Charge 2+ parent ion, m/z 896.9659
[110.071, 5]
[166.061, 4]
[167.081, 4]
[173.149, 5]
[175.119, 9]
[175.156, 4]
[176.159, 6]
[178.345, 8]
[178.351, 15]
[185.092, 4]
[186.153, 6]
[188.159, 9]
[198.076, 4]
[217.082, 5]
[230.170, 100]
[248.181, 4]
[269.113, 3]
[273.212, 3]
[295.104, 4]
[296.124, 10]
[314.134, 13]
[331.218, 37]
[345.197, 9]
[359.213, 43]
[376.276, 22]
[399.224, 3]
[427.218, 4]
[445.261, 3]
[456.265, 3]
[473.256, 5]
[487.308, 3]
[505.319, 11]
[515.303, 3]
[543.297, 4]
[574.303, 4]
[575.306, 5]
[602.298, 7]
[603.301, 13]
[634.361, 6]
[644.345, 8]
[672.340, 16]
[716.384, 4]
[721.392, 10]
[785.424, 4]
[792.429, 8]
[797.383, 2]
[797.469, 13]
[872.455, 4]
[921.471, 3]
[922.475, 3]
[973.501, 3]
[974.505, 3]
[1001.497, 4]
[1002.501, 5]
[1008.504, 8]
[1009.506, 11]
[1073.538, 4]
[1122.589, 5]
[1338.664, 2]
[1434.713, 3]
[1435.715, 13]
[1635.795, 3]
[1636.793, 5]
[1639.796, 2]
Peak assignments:
  376.28 y1+ +K[TMT6plex]
  505.32 y2+ +E
  634.36 y3+ +E
  721.39 y4+ +S
  792.43 y5+ +A
  921.47 y6+ +E
  1008.50 y7+ +S
  1434.71 y11+
  359.21 b1+ +[TMT6plex]-E
  456.27 b2+ +P
  543.30 b3+ +S
  672.34 b4+ +E
  785.42 b5+ +I
  872.46 b6+ +S
  1001.50 b7+ +E
  487.31 y2-H2O+
  331.22 a1+
  515.30 a3+
  644.35 a4+
  973.50 a7+
  296.12 int(PSE-H2O)
  314.13 int(PSE)
  427.22 int(PSEI)
  230.17 intact tag
  922.48 y6+ iso1
  974.51 a7+ iso1
  1002.50 b7+ iso1
Proposed peptides:
- [TMT6plex]-EPSEISEASEEK[TMT6plex]	high, 99%
Modifications: a TMT 6/10/11-plex tag on the N-terminus and a TMT 6/10/11-plex tag on K12; Calculated mass: 1791.9144 Da; Mass error: +1.6 ppm; Cleavages seen: 11 of 11; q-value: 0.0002; Order not shown by the fragments: none

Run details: Species listed for the study: Homo sapiens and Mus musculus. The sample: material: patient-derived xenograft tumor; clinical group: ER-positive breast cancer; fraction: 04. Digestion: trypsin. The measurements used LTQ Orbitrap as the mass spectrometer and HCD for fragmentation.